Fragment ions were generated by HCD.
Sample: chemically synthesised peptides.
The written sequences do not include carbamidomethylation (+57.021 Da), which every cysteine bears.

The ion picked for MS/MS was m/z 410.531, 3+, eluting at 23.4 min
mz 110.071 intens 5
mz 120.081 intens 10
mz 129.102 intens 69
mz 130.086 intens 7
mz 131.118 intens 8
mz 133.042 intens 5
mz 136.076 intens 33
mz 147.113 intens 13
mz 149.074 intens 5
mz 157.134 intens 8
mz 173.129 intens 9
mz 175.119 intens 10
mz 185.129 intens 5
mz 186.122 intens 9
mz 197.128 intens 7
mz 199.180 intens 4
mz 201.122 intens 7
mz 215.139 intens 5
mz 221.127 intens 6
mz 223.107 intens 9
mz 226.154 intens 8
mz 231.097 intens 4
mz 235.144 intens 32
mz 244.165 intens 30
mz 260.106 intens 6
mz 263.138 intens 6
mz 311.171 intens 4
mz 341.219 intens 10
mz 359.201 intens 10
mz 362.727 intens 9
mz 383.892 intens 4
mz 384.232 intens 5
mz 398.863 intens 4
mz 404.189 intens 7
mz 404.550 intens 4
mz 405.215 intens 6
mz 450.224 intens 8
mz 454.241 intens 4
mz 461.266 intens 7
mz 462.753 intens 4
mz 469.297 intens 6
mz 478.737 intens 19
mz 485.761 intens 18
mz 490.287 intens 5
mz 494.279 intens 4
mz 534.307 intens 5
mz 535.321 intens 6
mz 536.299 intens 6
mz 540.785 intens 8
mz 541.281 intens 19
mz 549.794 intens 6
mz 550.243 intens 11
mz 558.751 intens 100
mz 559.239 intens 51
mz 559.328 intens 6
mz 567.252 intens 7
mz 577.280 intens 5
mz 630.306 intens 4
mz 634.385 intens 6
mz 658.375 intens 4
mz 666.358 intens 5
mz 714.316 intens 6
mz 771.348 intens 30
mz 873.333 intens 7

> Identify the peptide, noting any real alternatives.
LCGKGFYCPK
Estimated confidence: high
Other contenders: none

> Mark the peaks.
120.08 = immonium F, 129.10 = y1-H2O, 130.09 = y1-NH3, 133.04 = immonium C(cam), 136.08 = immonium Y, 147.11 = y1, 226.15 = y2-H2O, 244.17 = y2, 450.22 = y7++, 478.74 = y8++, 558.75 = y9++, 567.25 = y4, 771.35 = y6